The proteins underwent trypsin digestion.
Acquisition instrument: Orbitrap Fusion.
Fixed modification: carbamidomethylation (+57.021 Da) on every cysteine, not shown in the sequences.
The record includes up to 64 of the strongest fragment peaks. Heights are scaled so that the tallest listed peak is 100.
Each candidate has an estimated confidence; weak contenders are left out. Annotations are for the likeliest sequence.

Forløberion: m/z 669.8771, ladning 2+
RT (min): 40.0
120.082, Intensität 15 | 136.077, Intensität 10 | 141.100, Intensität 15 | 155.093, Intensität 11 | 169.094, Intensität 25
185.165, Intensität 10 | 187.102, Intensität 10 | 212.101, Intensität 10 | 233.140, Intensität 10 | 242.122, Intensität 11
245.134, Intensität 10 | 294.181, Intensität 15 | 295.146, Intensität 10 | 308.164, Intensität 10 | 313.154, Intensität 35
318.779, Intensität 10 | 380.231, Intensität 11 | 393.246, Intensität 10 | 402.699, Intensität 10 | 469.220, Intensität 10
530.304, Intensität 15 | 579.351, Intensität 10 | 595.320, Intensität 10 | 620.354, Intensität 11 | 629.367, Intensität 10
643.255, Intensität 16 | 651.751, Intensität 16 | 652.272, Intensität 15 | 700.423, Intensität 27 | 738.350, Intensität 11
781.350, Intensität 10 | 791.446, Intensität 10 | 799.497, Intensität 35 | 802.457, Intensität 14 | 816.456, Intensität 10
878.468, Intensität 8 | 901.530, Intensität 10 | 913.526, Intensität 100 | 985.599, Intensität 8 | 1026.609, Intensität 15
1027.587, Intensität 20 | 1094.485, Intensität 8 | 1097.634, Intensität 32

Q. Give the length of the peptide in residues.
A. The peptide has 13 residues.

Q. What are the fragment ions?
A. y2+ (294.181) | y3+ (393.246) | y4+ (530.304) | y5+ (629.367) | y6+ (700.423) | y7+ (799.497) | y8+ (913.526) | y9+ (1026.609) | y10+ (1097.634) | b4+ (313.154) | b9-H2O+ (791.446) | b11-H2O+ (1027.587) | imm. F (120.082)

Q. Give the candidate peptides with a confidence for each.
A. {"GSPAINVAVHVFK": "very strong"}

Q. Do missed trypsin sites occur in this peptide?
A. Zero missed sites.

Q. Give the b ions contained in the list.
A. b4.

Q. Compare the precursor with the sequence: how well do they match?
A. The mass error is -4.4 ppm, as the calculated m/z is 669.8801.